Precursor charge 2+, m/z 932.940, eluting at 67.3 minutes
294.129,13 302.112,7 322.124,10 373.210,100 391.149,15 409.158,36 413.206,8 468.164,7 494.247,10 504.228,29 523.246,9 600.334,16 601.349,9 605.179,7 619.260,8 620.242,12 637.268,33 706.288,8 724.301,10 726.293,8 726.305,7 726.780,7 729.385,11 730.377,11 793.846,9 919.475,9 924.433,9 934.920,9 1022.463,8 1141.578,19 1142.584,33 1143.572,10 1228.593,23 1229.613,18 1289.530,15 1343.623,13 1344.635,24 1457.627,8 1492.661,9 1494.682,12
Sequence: C[Propionamide]FSIDSPDSLENIPEK (prob. 0.99)
PTMs: propionamide on C1
Formula: C80H125N19O30S
Bonds covered: 8 of 15
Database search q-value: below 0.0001
Termini: one end was not made by the enzyme
Stretches of unproven order: C1-F2, P7-L10, N12-I13, P14-K16
Fragment matches: 294.13 a2, 322.12 b2, 373.21 y3, 391.15 b3-H2O, 409.16 b3, 413.21 internal-IDSP, 504.23 b4-H2O, 600.33 y5, 619.26 b5-H2O, 637.27 b5, 706.29 b6-H2O, 724.30 b6, 729.39 y6, 924.43 prec-NH3 2+, 1141.58 y10, 1228.59 y11, 1343.62 y12, 1492.66 b13

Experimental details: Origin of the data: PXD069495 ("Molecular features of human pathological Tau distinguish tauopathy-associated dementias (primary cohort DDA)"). The sample was sourced from Homo sapiens. Sample conditions: material: cerebral cortex; clinical group: chronic traumatic encephalopathy; extract: sarkosyl-insoluble fraction. The enzyme used for digestion was trypsin. Spectra were acquired on timsTOF Pro.